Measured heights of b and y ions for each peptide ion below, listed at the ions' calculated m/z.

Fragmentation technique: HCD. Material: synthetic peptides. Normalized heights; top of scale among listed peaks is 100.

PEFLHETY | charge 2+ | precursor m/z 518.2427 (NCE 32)
182.081	95.02 [y1]
227.103	96.00 [b2]
283.129	56.98 [y2]
312.661	96.00 [b5^2]
374.171	56.98 [b3]
377.182	100.00 [b6^2]
427.706	54.00 [b7^2]
487.255	25.00 [b4]
549.230	52.98 [y4]
624.314	58.01 [b5]
662.314	12.00 [y5]
753.357	28.00 [b6]
809.383	43.99 [y6]
854.404	13.00 [b7]
938.425	33.01 [y7]

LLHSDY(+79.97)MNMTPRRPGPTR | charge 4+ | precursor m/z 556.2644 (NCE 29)
175.119	3.00 [y1]
227.175	4.00 [b2]
312.854	4.00 [y8^3]
342.201	2.00 [y6^2]
346.537	4.00 [y9^3]
364.234	21.00 [b3]
390.217	3.00 [y10^3]
428.231	3.00 [y11^3]
451.266	2.00 [b4]
468.778	8.00 [y8^2]
471.912	3.00 [y12^3]
519.302	4.00 [y9^2]
527.294	7.00 [y5]
552.921	10.00 [y13^3]
584.822	3.00 [y10^2]
591.264	16.00 [y14^3]
620.274	100.00 [y15^3]
641.844	4.00 [y11^2]
665.961	54.00 [y16^3]
703.655	3.00 [y17^3]
809.323	2.00 [b6]
828.879	2.00 [y13^2]
886.392	5.00 [y14^2]
929.908	9.00 [y15^2]

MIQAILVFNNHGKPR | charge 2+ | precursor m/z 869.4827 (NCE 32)
175.119	3.00 [y1]
245.132	12.00 [b2]
272.172	22.00 [y2]
373.190	48.00 [b3]
400.267	4.00 [y3]
444.228	66.99 [b4]
457.288	14.00 [y4]
485.254	3.00 [y8^2]
534.789	5.00 [y9^2]
557.312	24.00 [b5]
591.331	10.00 [y10^2]
594.347	9.00 [y5]
647.873	8.00 [y11^2]
670.396	9.00 [b6]
683.391	9.00 [y12^2]
708.390	9.00 [y6]
747.420	20.00 [y13^2]
769.464	3.00 [b7]
803.962	4.00 [y14^2]
822.433	22.00 [y7]
969.501	66.99 [y8]
1068.570	71.00 [y9]
1181.654	100.00 [y10]
1281.677	1.00 [b11]
1294.738	33.01 [y11]
1338.699	2.00 [b12]
1365.775	33.01 [y12]
1466.794	4.00 [b13]
1493.833	12.00 [y13]